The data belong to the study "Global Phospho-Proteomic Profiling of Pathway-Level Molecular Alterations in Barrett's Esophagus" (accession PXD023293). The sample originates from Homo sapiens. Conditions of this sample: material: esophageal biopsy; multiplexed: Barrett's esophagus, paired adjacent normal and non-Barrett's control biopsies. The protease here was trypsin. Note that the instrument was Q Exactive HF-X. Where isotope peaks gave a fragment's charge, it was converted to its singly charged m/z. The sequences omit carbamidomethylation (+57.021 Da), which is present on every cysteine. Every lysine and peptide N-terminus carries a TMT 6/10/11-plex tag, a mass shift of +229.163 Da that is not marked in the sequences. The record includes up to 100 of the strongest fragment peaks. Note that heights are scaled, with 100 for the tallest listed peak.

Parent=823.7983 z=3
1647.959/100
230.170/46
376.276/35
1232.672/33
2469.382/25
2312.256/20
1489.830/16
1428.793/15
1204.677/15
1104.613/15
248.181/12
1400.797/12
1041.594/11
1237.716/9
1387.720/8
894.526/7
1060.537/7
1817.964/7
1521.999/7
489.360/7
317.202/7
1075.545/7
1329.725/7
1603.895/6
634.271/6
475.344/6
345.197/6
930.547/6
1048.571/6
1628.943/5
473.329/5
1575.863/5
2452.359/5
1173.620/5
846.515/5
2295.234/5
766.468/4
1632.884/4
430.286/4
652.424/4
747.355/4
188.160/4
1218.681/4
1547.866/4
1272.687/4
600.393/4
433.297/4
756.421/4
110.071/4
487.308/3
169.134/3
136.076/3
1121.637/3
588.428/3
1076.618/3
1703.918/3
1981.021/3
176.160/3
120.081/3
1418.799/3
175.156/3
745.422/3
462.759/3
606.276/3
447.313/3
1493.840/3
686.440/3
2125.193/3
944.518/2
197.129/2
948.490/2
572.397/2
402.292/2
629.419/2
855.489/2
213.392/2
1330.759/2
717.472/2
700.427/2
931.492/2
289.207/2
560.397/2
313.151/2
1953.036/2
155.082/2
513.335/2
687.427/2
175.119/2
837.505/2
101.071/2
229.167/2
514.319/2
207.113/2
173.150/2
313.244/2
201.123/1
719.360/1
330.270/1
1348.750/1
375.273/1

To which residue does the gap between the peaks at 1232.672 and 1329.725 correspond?
Spacing 97.053 -> proline (P), residue mass 97.053.

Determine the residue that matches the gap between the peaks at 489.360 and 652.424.
They sit 163.064 apart, and that matches tyrosine (Y) (residue mass 163.063).

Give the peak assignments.
* 376.276 = y1 +K
* 489.360 = y2 +I
* 652.424 = y3 +Y
* 766.468 = y4 +N
* 837.505 = y5 +A
* 894.526 = y6 +G
* 1041.594 = y7 +F
* 1237.716 = y9 +PV
* 2125.193 = y14
* 345.197 = b1 +D
* 634.271 = b3 +CE
* 747.355 = b4 +I
* 1104.613 = b5 +K
* 1232.672 = b6 +Q
* 1329.725 = b7 +P
* 1428.793 = b8 +V
* 1575.863 = b9 +F
* 1632.884 = b10 +G
* 1703.918 = b11 +A
* 1817.964 = b12 +N
* 1981.021 = b13 +Y
* 1348.750 = y10-NH3
* 317.202 = a1
* 606.276 = a3
* 719.360 = a4
* 1076.618 = a5
* 1204.677 = a6
* 1400.797 = a8
* 1547.866 = a9
* 1953.036 = a13
* 2469.382 = parent
* 600.393 = internal EIK
* 101.071 = Imm-Q
* 120.081 = Imm-F
* 136.076 = Imm-Y
* 230.170 = tag ion

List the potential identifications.
DCEIKQPVFGANYIK - near certain, 99%